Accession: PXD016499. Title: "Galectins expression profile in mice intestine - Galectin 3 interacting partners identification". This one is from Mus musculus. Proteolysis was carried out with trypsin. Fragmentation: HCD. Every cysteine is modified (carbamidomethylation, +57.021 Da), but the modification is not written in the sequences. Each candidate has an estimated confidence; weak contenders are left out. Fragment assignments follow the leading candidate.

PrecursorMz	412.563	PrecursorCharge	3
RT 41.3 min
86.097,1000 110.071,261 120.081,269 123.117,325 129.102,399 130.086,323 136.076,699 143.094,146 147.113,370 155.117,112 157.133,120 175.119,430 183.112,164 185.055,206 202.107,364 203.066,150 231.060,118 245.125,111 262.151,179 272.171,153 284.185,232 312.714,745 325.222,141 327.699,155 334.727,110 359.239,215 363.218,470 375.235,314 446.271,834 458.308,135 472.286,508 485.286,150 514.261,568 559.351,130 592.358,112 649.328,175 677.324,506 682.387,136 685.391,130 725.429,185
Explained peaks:
y(1) +R	175.119
y(2) +S	262.151
y(3) +L	375.235
y(4) +A	446.271
y(5) +I	559.351
b(4)	514.261
b(5) +Y	677.324
y(2)-17	245.125
a(5)	649.328
imm(L/I)	86.097
imm(Y)	136.076
Matches: {"REVEYIALSR": 0.99}
PTMs: none; Elemental formula: C54H90N16O17; Intensity explained: 42%; Bond coverage: 6 of 9; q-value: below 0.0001; Neutral mass: 1234.667 Da; Stretches of unproven order: R1-E4